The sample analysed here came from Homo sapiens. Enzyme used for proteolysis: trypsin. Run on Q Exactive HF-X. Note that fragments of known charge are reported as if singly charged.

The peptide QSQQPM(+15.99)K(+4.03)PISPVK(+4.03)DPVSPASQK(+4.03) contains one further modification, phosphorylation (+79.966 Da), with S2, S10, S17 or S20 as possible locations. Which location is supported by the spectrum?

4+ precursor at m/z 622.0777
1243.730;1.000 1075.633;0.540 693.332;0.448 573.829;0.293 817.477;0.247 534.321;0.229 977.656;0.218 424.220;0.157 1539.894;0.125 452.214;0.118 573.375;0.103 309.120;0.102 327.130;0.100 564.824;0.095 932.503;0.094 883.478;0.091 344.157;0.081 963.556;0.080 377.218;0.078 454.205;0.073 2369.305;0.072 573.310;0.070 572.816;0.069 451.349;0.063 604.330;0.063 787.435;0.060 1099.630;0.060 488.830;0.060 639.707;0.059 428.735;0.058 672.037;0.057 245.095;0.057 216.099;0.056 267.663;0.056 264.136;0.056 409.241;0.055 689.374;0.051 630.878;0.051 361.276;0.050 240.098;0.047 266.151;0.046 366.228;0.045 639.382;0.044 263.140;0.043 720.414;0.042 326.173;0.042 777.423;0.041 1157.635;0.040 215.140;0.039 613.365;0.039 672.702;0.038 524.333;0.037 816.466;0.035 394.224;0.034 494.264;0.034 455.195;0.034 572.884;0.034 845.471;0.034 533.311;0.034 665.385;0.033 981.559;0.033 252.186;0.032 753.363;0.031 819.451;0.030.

Looking at y8++ at 409.241, y8+ at 817.477 and y9+ at 932.503, the match is with S10, not with S17. Placement on S10 fits b2+ at 216.099, b3+ at 344.157 and y18+++ at 672.037; placement on S2 does not. Take y5+ at 534.321, y8+ at 817.477 and y9+ at 932.503: this evidence fits S10 and not S20. QSQQPM(+15.99)K(+4.03)PIS(+79.97)PVK(+4.03)DPVSPASQK(+4.03), with S10 as the site.

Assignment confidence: 99%
Peak assignments: y3+ +SQK(+4.03) at 366.228, y5+ +PA at 534.321, y5++ at 267.663, y7+ +VS at 720.414, y8+ +P at 817.477, y8++ at 409.241, y9+ +D at 932.503, y12++ +PVK(+4.03) at 630.878, y15++ +PIS(+79.97) at 819.451, y18+++ +PM(+15.99)K(+4.03) at 672.037, b2+ +QS at 216.099, b3+ +Q at 344.157, y6-NH3+ at 604.330, y11-NH3++ at 573.829, y12-NH3+ at 1243.730, y13-H3PO4++ at 665.385, y15-H3PO4+ at 1539.894, b3-NH3+ at 327.130, b4-H2O+ at 454.205, b4-NH3+ at 455.195, PM(+15.99) internal at 245.095, PM(+15.99)K(+4.03) internal at 377.218